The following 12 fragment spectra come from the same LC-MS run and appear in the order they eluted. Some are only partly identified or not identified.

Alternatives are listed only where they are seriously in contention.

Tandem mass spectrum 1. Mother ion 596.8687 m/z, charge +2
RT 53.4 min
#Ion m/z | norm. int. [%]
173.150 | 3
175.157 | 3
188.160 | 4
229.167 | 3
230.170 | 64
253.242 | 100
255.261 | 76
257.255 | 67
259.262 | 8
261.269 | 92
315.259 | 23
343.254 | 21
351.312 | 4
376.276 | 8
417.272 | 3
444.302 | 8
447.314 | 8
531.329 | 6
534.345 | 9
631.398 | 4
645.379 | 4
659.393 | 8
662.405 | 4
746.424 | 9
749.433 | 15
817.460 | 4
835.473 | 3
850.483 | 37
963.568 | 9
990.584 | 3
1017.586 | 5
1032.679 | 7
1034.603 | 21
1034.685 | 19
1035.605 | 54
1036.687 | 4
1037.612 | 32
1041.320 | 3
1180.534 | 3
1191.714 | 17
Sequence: [+229.1629]-ITSQSAK[+229.1629]
Match probability: 0.98
Molecular formula: C46[13C]8H95N11[15N]2O16
Explained intensity: 30%
Peaks accounted for: y_1 +K[+229.1629] (376.276), y_2 +A (447.314), y_3 +S (534.345), y_4 +Q (662.405), y_5 +S (749.433), y_6 +T (850.483), b_1 +[+229.1629]-I (343.254), b_2 +T (444.302), b_3 +S (531.329), b_4 +Q (659.393), b_5 +S (746.424), b_6 +A (817.460), y_4-17 (645.379), a_1 (315.259), a_4 (631.398), cleaved tag (230.170)

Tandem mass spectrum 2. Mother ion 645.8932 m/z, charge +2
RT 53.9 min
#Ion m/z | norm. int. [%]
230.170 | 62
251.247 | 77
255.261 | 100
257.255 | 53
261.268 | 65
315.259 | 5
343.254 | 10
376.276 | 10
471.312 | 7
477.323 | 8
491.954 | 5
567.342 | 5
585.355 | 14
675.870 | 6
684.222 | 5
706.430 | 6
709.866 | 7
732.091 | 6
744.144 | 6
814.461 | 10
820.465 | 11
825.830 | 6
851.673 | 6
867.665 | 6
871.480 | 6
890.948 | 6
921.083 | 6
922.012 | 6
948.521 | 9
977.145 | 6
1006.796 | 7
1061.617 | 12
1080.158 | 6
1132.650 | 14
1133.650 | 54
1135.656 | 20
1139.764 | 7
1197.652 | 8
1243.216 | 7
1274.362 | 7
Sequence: [+229.1629]-LQNTQTK[+229.1629]
Match probability: 0.90
Molecular formula: C50[13C]8H101N13[15N]2O17
Explained intensity: 22%
Peaks accounted for: y_1 +K[+229.1629] (376.276), y_2 +T (477.323), y_4 +TQ (706.430), y_5 +N (820.465), b_1 +[+229.1629]-L (343.254), b_2 +Q (471.312), b_3 +N (585.355), b_5 +TQ (814.461), b_3-18 (567.342), a_1 (315.259), cleaved tag (230.170)

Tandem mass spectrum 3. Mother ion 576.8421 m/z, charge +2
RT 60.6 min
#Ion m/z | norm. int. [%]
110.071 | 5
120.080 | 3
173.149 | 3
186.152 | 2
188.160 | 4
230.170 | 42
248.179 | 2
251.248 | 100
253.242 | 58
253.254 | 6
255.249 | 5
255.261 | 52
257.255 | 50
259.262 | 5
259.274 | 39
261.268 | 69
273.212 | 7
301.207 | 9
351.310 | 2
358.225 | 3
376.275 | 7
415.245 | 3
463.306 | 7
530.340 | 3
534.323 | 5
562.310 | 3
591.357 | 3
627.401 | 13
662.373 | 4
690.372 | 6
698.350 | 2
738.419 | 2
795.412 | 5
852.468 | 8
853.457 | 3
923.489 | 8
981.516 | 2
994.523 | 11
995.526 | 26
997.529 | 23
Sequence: [+229.1629]-AGGFQSK[+229.1629]
Match probability: 0.90
Molecular formula: C46[13C]8H87N11[15N]2O14
Explained intensity: 18%
Taxon: Mytilus galloprovincialis
Peaks accounted for: y_1 +K[+229.1629] (376.275), y_2 +S (463.306), y_3 +Q (591.357), y_4 +F (738.419), y_6 +GG (852.468), b_1 +[+229.1629]-A (301.207), b_2 +G (358.225), b_3 +G (415.245), b_4 +F (562.310), b_5 +Q (690.372), a_1 (273.212), a_5 (662.373), immonium F (120.080), cleaved tag (230.170)

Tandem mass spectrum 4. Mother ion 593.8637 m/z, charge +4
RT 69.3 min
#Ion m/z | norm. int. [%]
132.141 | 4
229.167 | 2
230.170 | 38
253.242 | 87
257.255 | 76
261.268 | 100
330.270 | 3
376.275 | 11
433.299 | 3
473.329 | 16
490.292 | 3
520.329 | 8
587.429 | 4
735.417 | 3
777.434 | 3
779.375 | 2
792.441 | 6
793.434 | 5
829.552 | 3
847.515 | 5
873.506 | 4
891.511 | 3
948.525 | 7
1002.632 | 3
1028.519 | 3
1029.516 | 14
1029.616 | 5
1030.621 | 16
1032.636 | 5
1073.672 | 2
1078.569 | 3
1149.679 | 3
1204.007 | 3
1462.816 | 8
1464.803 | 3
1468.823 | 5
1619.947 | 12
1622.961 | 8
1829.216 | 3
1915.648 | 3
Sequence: [+229.1629]-K[+229.1629]IESNPTAAGDK[+229.1629]PK[+229.1629]
Match probability: 0.90
Molecular formula: C94[13C]16H186N22[15N]4O30
Explained intensity: 19%
Taxon: Mytilus galloprovincialis
Peaks accounted for: y_1 +K[+229.1629] (376.275), y_2 +P (473.329), y_5 +GDK[+229.1629] (1002.632), y_6 +A (1073.672), b_1 +[+229.1629]-K[+229.1629] (587.429), b_3 +IE (829.552), b_5 +SN (1030.621), cleaved tag (230.170)

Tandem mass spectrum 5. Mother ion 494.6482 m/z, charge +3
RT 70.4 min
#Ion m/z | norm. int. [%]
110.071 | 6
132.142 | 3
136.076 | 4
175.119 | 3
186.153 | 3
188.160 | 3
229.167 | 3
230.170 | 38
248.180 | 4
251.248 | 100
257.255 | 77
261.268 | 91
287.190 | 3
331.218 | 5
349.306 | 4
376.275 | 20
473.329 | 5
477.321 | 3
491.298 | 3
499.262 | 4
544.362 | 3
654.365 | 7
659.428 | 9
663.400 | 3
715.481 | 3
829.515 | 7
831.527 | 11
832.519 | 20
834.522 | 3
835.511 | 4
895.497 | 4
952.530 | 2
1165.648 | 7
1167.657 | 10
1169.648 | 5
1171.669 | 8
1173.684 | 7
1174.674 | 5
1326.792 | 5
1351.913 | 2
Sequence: [+229.1629]-K[+229.1629]GAIYDK[+229.1629]
Match probability: 0.90
Molecular formula: C60[13C]12H119N12[15N]3O17
Explained intensity: 16%
Peaks accounted for: y_1 +K[+229.1629] (376.275), y_2 +D (491.298), y_3 +Y (654.365), y_6 +GAI (895.497), b_3 +[+229.1629]-K[+229.1629]GA (715.481), immonium Y (136.076), cleaved tag (230.170)

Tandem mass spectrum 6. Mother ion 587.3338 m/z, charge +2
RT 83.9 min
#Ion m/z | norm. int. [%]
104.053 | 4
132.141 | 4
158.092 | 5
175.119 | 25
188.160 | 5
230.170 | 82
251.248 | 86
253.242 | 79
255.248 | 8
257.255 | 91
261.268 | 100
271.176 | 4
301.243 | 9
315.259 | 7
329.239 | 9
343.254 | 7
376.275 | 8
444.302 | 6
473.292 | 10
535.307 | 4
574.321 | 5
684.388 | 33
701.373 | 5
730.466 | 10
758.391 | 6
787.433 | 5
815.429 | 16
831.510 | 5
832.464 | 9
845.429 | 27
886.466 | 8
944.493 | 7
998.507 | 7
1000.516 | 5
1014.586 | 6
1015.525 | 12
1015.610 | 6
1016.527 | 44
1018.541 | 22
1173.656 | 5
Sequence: [+229.1629]-VSGPNMALR
Match probability: 0.99
Molecular formula: C47[13C]4H89N14[15N]O14S
Explained intensity: 32%
Taxon: Mytilus galloprovincialis
Peaks accounted for: y_1 +R (175.119), y_6 (701.373), y_7 +G (758.391), y_8 +S (845.429), b_1 +[+229.1629]-V (329.239), b_3 +SG (473.292), b_5 +PN (684.388), b_6 +M (815.429), b_7 +A (886.466), y_1-17 (158.092), y_2-17 (271.176), a_1 (301.243), a_6 (787.433), precursor (1173.656), immonium M (104.053), cleaved tag (230.170)

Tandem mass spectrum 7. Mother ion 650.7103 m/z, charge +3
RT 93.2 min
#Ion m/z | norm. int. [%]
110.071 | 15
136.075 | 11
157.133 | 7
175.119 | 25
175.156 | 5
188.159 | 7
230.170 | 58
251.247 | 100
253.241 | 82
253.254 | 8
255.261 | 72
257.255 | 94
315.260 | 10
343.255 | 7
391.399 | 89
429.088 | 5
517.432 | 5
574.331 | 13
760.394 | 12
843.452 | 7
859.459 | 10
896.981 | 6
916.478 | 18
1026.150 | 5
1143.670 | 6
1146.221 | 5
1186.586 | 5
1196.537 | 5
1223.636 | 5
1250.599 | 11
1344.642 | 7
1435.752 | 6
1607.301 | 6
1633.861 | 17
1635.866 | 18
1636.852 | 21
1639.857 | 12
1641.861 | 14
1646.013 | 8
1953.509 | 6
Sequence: [+229.1629]-LK[+229.1629]GNYGVGETNALR
Match probability: 0.90
Molecular formula: C80[13C]8H146N22[15N]2O25
Explained intensity: 21%
Taxon: Mytilus galloprovincialis
Peaks accounted for: y_1 +R (175.119), y_5 (574.331), y_7 +GE (760.394), y_8 +V (859.459), y_9 +G (916.478), y_12 +GNY (1250.599), b_1 +[+229.1629]-L (343.255), a_1 (315.260), immonium Y (136.075), cleaved tag (230.170)

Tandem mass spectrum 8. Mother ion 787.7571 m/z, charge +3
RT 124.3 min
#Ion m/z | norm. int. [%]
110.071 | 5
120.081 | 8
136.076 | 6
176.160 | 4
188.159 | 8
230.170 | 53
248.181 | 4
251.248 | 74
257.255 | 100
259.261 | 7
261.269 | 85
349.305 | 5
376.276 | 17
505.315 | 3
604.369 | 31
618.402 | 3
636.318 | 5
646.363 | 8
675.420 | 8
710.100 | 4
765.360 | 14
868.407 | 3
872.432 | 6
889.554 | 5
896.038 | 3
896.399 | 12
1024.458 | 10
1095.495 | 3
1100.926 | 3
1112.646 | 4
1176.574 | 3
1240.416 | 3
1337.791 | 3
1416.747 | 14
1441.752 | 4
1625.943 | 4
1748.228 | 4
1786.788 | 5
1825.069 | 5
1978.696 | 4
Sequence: [+229.1629]-YNEEMQAFTGK[+229.1629]PMK[+229.1629]
Match probability: 0.99
Molecular formula: C97[13C]12H172N21[15N]3O29S2
Explained intensity: 30%
Taxon: Mytilus galloprovincialis
Peaks accounted for: y_1 +K[+229.1629] (376.276), y_3 +PM (604.369), y_8 (1337.791), b_3 +[+229.1629]-YNE (636.318), b_4 +E (765.360), b_5 +M (896.399), b_6 +Q (1024.458), b_7 +A (1095.495), a_5 (868.407), immonium F (120.081), immonium Y (136.076), cleaved tag (230.170)

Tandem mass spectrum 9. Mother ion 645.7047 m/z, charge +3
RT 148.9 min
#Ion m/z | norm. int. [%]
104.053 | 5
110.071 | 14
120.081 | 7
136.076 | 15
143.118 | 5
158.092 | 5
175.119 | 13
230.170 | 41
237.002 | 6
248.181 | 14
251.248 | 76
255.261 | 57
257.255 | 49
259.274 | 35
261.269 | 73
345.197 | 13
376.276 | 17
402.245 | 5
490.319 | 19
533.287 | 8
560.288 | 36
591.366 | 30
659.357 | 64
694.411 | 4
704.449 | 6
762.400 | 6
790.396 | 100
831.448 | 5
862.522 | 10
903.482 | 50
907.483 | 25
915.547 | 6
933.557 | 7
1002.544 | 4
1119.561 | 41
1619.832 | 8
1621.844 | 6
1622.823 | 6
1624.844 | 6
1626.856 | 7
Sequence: [+229.1629]-QSDVMIVAGTLTNK[+229.1629]
Match probability: 0.99
Molecular formula: C78[13C]8H149N19[15N]2O26S
Explained intensity: 44%
Taxon: Mytilus galloprovincialis
Peaks accounted for: y_1 +K[+229.1629] (376.276), y_2 +N (490.319), y_3 +T (591.366), y_4 +L (704.449), y_6 +GT (862.522), y_7 +A (933.557), b_3 +[+229.1629]-QSD (560.288), b_4 +V (659.357), b_5 +M (790.396), b_6 +I (903.482), b_7 +V (1002.544), y_7-18 (915.547), a_5 (762.400), immonium M (104.053), cleaved tag (230.170)

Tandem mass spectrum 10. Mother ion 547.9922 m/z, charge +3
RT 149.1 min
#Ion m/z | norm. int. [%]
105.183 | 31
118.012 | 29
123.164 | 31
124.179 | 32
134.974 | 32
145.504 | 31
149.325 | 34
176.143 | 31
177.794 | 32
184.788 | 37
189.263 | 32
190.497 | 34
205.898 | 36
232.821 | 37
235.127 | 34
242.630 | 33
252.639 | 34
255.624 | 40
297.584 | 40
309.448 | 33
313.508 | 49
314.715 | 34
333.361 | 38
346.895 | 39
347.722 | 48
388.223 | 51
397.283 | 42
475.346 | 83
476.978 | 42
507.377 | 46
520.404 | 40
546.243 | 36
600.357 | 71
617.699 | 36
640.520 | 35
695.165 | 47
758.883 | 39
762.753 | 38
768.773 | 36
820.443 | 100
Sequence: [+229.1629]-AAIDYGVTFVK[+229.1629]
Match probability: 0.90
Molecular formula: C72[13C]8H126N14[15N]2O20
Explained intensity: 16%
Taxon: Mytilus galloprovincialis
Peaks accounted for: y_2 +VK[+229.1629] (475.346), b_4 (600.357), b_6 +YG (820.443)

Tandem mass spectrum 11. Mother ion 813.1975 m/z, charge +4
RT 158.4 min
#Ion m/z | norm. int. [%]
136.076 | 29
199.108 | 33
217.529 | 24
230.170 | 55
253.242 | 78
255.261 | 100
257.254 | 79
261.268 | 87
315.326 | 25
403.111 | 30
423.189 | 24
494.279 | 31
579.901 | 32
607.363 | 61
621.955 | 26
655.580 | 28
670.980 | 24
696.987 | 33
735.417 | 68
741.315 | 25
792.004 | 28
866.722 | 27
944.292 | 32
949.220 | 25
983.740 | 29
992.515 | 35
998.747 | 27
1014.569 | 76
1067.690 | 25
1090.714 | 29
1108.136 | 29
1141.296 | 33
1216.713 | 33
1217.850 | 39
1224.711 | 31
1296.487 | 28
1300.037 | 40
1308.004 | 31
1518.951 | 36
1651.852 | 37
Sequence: [+229.1629]-YTLQQEPTLDQFGQK[+229.1629]PIPANIYAR
Match probability: 0.60
Peaks accounted for: y_9 (1014.569), b_2 +[+229.1629]-YT (494.279), b_3 +L (607.363), b_4 +Q (735.417), b_6 +QE (992.515), immonium Y (136.076), cleaved tag (230.170)

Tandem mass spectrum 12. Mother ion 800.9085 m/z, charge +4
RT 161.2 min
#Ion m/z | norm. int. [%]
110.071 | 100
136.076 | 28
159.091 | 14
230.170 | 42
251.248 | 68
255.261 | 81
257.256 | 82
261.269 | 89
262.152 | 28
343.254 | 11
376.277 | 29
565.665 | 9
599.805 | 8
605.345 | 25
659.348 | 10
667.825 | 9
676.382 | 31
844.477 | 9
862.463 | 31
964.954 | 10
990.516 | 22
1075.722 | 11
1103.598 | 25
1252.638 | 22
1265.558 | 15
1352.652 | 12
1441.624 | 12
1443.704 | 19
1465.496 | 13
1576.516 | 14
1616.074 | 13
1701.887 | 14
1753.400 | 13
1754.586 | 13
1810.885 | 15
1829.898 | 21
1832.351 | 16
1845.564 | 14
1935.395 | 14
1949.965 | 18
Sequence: [+229.1629]-REDLTYTGSLVSYDHMIQWANDK[+229.1629]
Match probability: 0.90
Molecular formula: C136[13C]8H220N34[15N]2O44S
Explained intensity: 41%
Taxon: Mytilus galloprovincialis
Peaks accounted for: y_1 +K[+229.1629] (376.277), y_3 +ND (605.345), y_4 +A (676.382), y_5 +W (862.463), y_6 +Q (990.516), y_7 +I (1103.598), b_5 (844.477), b_9 (1252.638), b_14 (1829.898), y_4-17 (659.348), b_15-17 (1949.965), immonium H (110.071), immonium Y (136.076), immonium W (159.091), cleaved tag (230.170)

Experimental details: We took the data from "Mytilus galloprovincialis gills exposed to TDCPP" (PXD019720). Organism of origin: Mytilus galloprovincialis. The sample: run type: fraction series; material: gills; mixed conditions: control, solvent control (acetone) and TDCPP 10 µg/L at 7 and 28 days; extract: high pH reversed-phase peptide fraction; fraction: fraction 6. The digest was prepared with trypsin. Measured on LTQ Orbitrap Elite.